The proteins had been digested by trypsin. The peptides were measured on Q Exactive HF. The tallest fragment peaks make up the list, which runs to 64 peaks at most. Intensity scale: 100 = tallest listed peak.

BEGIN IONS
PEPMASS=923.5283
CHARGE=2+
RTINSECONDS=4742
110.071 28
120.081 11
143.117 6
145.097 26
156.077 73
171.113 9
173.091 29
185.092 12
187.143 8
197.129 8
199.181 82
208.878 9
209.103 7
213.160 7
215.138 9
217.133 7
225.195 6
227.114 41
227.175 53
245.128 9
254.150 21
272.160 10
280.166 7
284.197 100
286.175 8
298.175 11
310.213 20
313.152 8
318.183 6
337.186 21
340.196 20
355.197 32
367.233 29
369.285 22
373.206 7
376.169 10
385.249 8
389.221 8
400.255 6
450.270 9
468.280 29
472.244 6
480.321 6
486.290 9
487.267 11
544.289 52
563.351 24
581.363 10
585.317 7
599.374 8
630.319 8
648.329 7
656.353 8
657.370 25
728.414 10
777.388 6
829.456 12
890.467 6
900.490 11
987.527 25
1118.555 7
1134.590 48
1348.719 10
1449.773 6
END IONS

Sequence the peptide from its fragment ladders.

The precursor at m/z 923.5283 with charge 2+ has a neutral mass of 1845.042 Da.

Here is the y series, read from the C-terminus and starting from water plus a proton (19.018):
y1 156.077: +137.059 = H
y2 227.114: +71.037 = A
y3 340.196: +113.082 = L/I
y4 487.267: +147.071 = F
y5 544.289: +57.022 = G
y6 657.370: +113.081 = L/I
y7 728.414: +71.044 = A
y8 829.456: +101.042 = T
y9 900.490: +71.034 = A
y10 987.527: +87.037 = S
y11 1134.590: +147.063 = F
y13 1348.719: +214.129 = a gap that fits L/I + T (order open)
y14 1449.773: +101.054 = T
MH+ minus the last y ion: 396.28 = residues left unassigned

The b-ion series, read from the N-terminus, with a start of 1.007 (one proton):
b2 227.175: +226.168 = perhaps L/I + L/I
b3 284.197: +57.022 = G
b? 599.374: +315.177 = residues left unassigned

From b 284.197, y 1449.773 and the neutral mass: 113.09 = L/I
From b 599.374, y 1348.719 and the neutral mass: 101.04 = T
From b 599.374, y 1134.590 and the neutral mass: 113.09 = L/I

The steps fix [gap 226.168]GLTTLFSATALGFLAH, where a mass stands for residues that they leave open. Read L as L or I.

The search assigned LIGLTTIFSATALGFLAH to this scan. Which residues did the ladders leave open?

LI accounts for the 226.168 gap (calc. 226.168).
Total: 1845.040 Da calculated, 1845.042 Da from the precursor.

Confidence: near certain
Fragment matches: y1 (156.077); y2 (227.114); y3 (340.196); y4 (487.267); y5 (544.289); y6 (657.370); y7 (728.414); y8 (829.456); y9 (900.490); y10 (987.527); y11 (1134.590); y13 (1348.719); y14 (1449.773); b2 (227.175); b3 (284.197); b6 (599.374); y2-H2O (209.103); b5-H2O (480.321); b6-H2O (581.363); a2 (199.181); internal IG-CO (143.117); internal AT-CO (145.097); internal IG (171.113); internal AT (173.091); internal LT-CO (187.143); internal LT-H2O (197.129); internal LT (215.138); internal GLT-H2O (254.150); internal GLT (272.160); internal TAL (286.175); internal LGF (318.183); internal GLTT (373.206); internal ALGF (389.221); Imm-H (110.071); Imm-F (120.081)